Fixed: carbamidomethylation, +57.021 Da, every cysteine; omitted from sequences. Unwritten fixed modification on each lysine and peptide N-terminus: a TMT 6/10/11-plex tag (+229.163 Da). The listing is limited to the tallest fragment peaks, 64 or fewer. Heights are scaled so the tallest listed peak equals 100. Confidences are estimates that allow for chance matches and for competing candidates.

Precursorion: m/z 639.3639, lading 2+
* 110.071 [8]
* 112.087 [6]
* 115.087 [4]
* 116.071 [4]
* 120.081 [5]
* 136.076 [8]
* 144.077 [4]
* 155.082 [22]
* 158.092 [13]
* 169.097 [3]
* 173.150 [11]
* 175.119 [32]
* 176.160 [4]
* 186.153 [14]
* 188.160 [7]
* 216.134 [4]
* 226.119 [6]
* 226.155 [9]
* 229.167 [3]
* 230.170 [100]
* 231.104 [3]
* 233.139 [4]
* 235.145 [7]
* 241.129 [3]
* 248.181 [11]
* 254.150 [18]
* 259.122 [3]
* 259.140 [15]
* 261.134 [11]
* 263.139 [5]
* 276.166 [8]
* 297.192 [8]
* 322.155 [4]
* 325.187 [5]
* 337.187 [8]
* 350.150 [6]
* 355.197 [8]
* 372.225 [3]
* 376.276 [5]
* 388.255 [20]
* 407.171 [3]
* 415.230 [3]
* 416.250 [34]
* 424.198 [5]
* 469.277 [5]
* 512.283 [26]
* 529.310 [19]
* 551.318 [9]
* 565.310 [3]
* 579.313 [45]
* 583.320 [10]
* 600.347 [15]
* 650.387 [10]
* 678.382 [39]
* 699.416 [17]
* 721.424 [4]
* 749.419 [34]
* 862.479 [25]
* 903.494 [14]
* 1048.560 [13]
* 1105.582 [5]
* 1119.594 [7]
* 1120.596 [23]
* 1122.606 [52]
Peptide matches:
1. WYVAPGVTR | secure, 99%
Modifications: only the fixed ones; Formula: C58[13C]4H93N14[15N]O14; Theoretical neutral mass: 1276.7131 Da; Mass error: +0.1 ppm; Explained intensity: 69%; Bond coverage: 7 of 8; Protein: Bile acid-CoA:amino acid N-acyltransferase (BAAT, Q14032); Position in protein: 131-139; Species: Homo sapiens; Observed mass: 1276.713 Da
Ion assignments: y1 +R at 175.119, y2 +T at 276.166, y5 +PGV at 529.310, y6 +A at 600.347, y7 +V at 699.416, y8 +Y at 862.479, b1 +W at 416.250, b2 +Y at 579.313, b3 +V at 678.382, b4 +A at 749.419, b6 +PG at 903.494, y1-NH3 at 158.092, y2-NH3 at 259.140, y4-NH3 at 415.230, y5-NH3 at 512.283, y6-NH3 at 583.320, a1 at 388.255, a2 at 551.318, a3 at 650.387, a4 at 721.424, int. PG at 155.082, int. AP at 169.097, int. APG at 226.119, int. YV-CO at 235.145, int. PGV at 254.150, int. YV at 263.139, int. VAPG at 325.187, int. PGVT at 355.197, imm(R-NH3) at 112.087, imm(Y) at 136.076, whole tag at 230.170

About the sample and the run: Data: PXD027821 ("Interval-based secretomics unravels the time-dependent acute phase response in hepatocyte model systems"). Derived from Homo sapiens. Sample conditions: material: secretome (cell culture supernatant). Proteins were proteolysed with trypsin. The measurements were made on Q Exactive.